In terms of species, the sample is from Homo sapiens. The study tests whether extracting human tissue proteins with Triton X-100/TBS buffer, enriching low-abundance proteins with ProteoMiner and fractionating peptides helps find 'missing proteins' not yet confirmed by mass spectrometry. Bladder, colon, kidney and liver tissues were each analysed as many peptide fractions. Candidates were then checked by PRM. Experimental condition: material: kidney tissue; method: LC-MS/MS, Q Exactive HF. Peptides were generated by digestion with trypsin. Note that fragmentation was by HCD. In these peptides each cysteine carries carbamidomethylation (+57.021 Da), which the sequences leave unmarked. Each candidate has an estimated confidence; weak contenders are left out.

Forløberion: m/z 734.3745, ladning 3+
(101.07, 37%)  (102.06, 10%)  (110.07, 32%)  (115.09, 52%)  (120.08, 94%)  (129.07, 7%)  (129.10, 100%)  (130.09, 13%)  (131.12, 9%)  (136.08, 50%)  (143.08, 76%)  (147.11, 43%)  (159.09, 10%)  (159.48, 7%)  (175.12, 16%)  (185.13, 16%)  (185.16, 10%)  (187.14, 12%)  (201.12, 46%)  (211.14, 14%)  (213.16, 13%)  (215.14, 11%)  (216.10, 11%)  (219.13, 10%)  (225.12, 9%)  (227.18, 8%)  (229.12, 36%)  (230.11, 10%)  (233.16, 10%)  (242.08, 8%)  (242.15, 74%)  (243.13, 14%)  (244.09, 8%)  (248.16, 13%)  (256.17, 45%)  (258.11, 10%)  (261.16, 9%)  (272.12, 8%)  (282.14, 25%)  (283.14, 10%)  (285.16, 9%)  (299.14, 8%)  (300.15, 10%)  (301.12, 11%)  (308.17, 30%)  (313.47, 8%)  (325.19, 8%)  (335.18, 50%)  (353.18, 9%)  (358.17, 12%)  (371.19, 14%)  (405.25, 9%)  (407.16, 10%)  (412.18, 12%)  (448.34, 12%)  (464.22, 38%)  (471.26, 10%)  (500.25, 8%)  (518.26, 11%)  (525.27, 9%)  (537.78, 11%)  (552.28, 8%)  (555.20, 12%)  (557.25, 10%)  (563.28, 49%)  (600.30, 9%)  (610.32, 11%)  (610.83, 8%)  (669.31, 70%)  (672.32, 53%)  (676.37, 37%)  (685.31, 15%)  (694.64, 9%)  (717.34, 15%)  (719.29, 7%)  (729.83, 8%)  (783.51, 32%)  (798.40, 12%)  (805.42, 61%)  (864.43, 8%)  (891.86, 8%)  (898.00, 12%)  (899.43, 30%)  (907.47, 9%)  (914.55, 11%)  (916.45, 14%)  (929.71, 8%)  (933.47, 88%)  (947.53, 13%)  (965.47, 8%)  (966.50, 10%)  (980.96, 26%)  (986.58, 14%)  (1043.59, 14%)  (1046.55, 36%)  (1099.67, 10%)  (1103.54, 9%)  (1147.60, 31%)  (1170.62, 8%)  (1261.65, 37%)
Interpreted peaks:
147.11  y1 +K
335.18  y3 +GM
464.22  y4 +E
563.28  y5 +V
282.14  y5^2+
676.37  y6 +I
805.42  y7 +E
933.47  y8 +Q
1046.55  y9 +L
1147.60  y10 +T
1261.65  y11 +N
143.08  b1 +(+43.01)-V
256.17  b2 +I
129.10  y1-18
130.09  y1-17
916.45  y8-17
115.09  a1
272.12  internal DGV
301.12  internal QGD
353.18  internal LQE-18
371.19  internal LQE
101.07  imm Q
102.06  imm E
Top candidate: (+43.01)-VIQGDGVDINTLQEIVEGMK, near certain, 99%
Modifications: carbamylation on the N-terminus
Molecular formula: C93H157N25O34S
Calculated mass: 2200.1045 Da
Mass error: -1.3 ppm
Matched intensity: 42%
Protein match: Nicotinamide phosphoribosyltransferase (NAMPT, P43490)
Position in protein: 350-369
Order taken from the database: Q3-I9, G18-M19